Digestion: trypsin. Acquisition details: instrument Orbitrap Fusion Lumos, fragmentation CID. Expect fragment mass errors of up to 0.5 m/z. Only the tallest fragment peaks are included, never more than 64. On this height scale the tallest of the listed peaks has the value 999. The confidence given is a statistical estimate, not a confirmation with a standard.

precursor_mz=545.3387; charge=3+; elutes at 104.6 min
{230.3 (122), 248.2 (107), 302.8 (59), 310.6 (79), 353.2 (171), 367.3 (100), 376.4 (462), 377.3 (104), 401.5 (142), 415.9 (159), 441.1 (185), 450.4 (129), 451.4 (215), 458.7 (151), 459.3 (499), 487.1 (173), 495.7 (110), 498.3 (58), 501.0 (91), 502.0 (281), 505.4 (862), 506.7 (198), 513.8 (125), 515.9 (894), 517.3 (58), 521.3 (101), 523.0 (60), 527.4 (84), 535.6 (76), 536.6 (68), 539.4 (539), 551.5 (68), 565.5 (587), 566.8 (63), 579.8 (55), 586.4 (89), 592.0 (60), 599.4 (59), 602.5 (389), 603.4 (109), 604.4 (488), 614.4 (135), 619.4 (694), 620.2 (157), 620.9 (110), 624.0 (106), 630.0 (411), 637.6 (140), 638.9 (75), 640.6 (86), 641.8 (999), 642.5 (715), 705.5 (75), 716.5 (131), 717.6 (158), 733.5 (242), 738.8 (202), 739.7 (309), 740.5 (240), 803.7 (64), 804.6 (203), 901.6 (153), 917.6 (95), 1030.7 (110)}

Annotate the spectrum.
376.4  y1
505.4  y2
604.4  y3
302.8  y3++
717.6  y4
804.6  y5
901.6  y6
451.4  y6++
733.5  b4
367.3  b4++
415.9  b5++
917.6  b6
459.3  b6++
1030.7  b7
515.9  b7++
565.5  b8++
630.0  b9++
586.4  y3-H2O
716.5  b4-NH3
450.4  b6-H2O++
620.9  b9-H2O++
705.5  a4
539.4  prec-H2O+++
377.3  y1 iso1

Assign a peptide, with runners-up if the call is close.
(tmt)-RSFIPSLVEK(tmt) (99%)

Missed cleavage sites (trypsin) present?
1; cleavage was missed after R1.

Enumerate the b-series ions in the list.
b4, b5, b6, b7, b8 and b9.